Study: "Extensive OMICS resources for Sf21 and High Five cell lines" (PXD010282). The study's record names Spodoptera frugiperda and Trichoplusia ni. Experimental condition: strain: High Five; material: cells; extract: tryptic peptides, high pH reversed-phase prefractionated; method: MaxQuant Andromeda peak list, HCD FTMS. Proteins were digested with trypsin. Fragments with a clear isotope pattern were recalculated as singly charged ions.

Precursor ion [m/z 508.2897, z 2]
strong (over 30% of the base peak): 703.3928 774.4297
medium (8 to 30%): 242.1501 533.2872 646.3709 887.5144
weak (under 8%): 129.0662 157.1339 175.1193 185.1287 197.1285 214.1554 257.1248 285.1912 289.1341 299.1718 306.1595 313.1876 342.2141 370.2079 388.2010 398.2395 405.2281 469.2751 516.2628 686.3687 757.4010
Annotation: b2 129.0662; int AI-CO 157.1339; y1 175.1193; int AI 185.1287; a3 214.1554; b3 242.1501; a4 285.1912; y2-NH3 289.1341; int GLQ 299.1718; y2 306.1595; b4 313.1876; a5 342.2141; b5 370.2079; y3-NH3 388.2010; int GLQV 398.2395; y3 405.2281; y4-NH3 516.2628; y4 533.2872; y5 646.3709; y6-NH3 686.3687; y6 703.3928; y7-NH3 757.4010; y7 774.4297; y8 887.5144
Peptide: GAIAGLQVMR 99%
Mods: none | Molecular formula: C43H78N14O12S | Calculated mass: 1014.5644 Da | Error: +0.4 ppm | Matched intensity: 98% | Bonds covered: 8 of 9 | Specificity: one end was not made by the enzyme | Order not shown by the fragments: G1-A2